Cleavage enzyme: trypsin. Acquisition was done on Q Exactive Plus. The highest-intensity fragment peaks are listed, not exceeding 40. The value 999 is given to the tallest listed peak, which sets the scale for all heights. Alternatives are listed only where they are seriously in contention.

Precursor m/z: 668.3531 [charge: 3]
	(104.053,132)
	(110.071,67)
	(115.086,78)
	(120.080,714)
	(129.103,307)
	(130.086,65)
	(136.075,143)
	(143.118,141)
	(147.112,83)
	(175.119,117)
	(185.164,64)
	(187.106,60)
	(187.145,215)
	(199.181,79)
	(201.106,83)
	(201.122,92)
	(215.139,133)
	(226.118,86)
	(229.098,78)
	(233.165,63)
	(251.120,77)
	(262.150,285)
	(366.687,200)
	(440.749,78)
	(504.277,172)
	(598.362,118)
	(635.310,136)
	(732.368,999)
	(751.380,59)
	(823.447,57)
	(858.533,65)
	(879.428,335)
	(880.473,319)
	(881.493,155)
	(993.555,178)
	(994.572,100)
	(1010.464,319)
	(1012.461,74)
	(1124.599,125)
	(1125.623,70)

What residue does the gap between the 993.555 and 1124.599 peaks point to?
Spacing 131.044 -> methionine (M), residue mass 131.040.

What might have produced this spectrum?
1. KALDLGPQGIMFPMIESR, probability 99%

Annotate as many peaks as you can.
104.05 = Imm-M | 120.08 = Imm-F | 175.12 = y1 | 201.11 = internal PM-CO | 226.12 = internal PQ | 229.10 = internal PM | 262.15 = y2 | 366.69 = y6 2+ | 440.75 = b9 2+ | 504.28 = y4 | 598.36 = b6 | 635.31 = y5 | 732.37 = y6 | 823.45 = b8 | 879.43 = y7 | 880.47 = b9 | 993.56 = b10 | 1010.46 = y8 | 1124.60 = b11

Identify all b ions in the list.
b6, b8, b9, b10 and b11.

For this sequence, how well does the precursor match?
Computed m/z 668.3533, giving -0.3 ppm error.

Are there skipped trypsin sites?
The enzyme failed to cut after K1, giving a count of 1.